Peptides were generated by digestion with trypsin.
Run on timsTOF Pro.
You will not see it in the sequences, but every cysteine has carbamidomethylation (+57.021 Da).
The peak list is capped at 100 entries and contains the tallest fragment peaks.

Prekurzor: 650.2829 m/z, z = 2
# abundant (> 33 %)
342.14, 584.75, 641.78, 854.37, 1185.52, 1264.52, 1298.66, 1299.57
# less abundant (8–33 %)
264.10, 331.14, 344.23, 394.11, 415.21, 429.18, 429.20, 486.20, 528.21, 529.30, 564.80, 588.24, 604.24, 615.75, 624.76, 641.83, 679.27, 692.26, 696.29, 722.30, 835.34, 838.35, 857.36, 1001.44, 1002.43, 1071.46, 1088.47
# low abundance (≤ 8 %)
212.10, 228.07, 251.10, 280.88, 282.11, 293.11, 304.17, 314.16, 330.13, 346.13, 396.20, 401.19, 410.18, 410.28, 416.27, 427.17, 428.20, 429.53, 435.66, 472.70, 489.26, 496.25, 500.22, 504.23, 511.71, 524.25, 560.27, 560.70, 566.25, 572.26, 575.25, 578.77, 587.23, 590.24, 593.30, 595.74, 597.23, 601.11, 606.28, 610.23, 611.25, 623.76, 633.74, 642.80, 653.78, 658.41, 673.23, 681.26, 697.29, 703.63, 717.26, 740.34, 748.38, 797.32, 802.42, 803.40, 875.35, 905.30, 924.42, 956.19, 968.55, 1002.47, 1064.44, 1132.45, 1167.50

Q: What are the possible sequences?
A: NPSFGTYRDEN (prob. 0.99)

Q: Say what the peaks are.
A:
212.10 b2
282.11 b3-17
428.20 b4-18
429.18 b4-17
486.20 b5-17
575.25 b10-18^2+
584.75 y10-17^2+
641.78 prec-17^2+
679.27 y5-17
696.29 y5
854.37 y7
1001.44 y8
1071.46 y9-17
1088.47 y9
1167.50 b10
1185.52 y10
1299.57 prec

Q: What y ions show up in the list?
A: y5, y7, y8, y9 and y10.